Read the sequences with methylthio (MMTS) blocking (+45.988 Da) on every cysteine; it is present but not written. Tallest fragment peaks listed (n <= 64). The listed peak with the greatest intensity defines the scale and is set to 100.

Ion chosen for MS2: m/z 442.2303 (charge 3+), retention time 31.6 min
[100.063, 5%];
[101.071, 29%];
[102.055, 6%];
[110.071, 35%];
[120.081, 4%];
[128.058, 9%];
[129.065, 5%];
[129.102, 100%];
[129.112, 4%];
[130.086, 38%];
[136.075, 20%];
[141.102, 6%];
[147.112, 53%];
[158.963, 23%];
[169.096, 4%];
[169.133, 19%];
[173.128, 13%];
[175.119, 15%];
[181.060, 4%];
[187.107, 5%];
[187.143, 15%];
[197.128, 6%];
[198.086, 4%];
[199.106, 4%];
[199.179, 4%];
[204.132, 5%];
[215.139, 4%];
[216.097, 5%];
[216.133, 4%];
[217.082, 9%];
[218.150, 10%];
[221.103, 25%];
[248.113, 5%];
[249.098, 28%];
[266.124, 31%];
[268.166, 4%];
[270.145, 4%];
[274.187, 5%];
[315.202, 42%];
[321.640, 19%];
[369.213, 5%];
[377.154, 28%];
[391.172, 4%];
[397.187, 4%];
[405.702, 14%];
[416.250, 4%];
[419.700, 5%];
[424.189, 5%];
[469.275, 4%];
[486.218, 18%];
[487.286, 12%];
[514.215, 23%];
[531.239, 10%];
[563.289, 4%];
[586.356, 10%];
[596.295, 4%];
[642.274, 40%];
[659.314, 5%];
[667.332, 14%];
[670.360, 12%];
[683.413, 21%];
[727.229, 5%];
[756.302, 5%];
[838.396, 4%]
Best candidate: [-17.0265]-QHQHQPVATPAK - 0.99
Monoisotopic mass: 1323.6684 Da | Precursor error: +0.5 ppm | Matched intensity: 72% | Bond coverage: 10 of 11 | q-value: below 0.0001 | Protein match: UPF0743 protein YCR087C-A (YCR087C-A, P37263) | Protein positions: 81-92 | Neutral mass: 1323.669 Da | Residues the ladder does not order: Q1-H2
Matched peaks: y1-H2O at 129.102; y1 at 147.112; y3 at 315.202; b5 at 642.274; y1-NH3 at 130.086; imm H at 110.071; internal HQ at 266.124; imm Q at 101.071; b2 at 249.098; b3 at 377.154; a2 at 221.103; b4 at 514.215; y7 at 683.413; b5²⁺ at 321.640; internal PV-CO at 169.133; a4 at 486.218; y5 at 487.286; y2 at 218.150; y6 at 586.356; internal HQHQ at 531.239; internal PA-CO at 141.102; internal PV at 197.128; b7²⁺ at 419.700; internal PVAT at 369.213; y5-H2O at 469.275; y4 at 416.250; b7 at 838.396; internal PA at 169.096; internal ATP at 270.145; internal PVA at 268.166; internal TP at 199.106

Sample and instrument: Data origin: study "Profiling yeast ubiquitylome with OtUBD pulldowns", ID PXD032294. Organism(s): Saccharomyces cerevisiae. Experimental condition: material: whole cell lysate, affinity pulldown eluate; medium: YPD; time: mid-exponential phase. Peptides were produced with trypsin as the protease. Recorded on Q Exactive.